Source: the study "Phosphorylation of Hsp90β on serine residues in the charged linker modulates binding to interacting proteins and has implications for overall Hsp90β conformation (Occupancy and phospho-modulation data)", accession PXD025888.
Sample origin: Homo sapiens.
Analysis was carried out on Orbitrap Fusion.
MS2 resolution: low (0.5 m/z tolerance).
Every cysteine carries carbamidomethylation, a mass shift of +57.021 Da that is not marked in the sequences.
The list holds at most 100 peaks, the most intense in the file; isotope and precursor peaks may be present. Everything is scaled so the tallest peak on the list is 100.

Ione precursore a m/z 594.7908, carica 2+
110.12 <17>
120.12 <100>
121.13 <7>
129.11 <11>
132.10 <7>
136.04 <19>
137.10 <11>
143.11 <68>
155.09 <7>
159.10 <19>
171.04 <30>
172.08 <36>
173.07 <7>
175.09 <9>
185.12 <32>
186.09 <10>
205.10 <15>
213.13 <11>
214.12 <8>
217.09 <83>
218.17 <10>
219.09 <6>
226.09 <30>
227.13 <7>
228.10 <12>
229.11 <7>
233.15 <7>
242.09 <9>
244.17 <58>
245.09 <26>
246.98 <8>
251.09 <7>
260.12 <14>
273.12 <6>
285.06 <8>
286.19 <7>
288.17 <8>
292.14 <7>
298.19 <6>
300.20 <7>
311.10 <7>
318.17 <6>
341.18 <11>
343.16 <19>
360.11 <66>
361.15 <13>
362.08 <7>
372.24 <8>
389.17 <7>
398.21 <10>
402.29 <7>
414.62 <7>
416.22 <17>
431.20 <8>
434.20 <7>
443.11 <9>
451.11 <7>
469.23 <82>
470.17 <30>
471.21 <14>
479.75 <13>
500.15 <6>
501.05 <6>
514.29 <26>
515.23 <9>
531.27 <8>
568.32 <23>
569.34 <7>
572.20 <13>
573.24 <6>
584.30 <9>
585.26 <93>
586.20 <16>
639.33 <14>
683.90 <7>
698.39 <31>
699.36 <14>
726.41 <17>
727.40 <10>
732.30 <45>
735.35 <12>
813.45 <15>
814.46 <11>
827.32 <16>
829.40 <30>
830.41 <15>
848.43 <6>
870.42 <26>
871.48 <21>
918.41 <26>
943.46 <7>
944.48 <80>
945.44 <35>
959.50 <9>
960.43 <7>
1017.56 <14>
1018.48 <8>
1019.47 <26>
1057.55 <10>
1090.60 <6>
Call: MIDMLAANSGR(+10.01)
Match probability: 99%
Molecular formula: C41[13C]6H83N11[15N]4O16S2 | Explained intensity: 33% | Bonds covered: 9 of 10 | Source protein: Probable ATP-dependent RNA helicase DDX46 (DDX46, Q7L014) | Order not shown by the fragments: N8-S9
Explained peaks: 185.12 y1, 217.09 a2, 242.09 y2, 245.09 b2, 311.10 y3-H2O, 360.11 b3, 361.15 b3 isotope, 443.11 y4, 514.29 y5, 515.23 y5 isotope, 585.26 y6, 586.20 y6 isotope, 698.39 y7, 699.36 y7 isotope, 829.40 y8, 830.41 y8 isotope, 944.48 y9, 945.44 y9 isotope, 1057.55 y10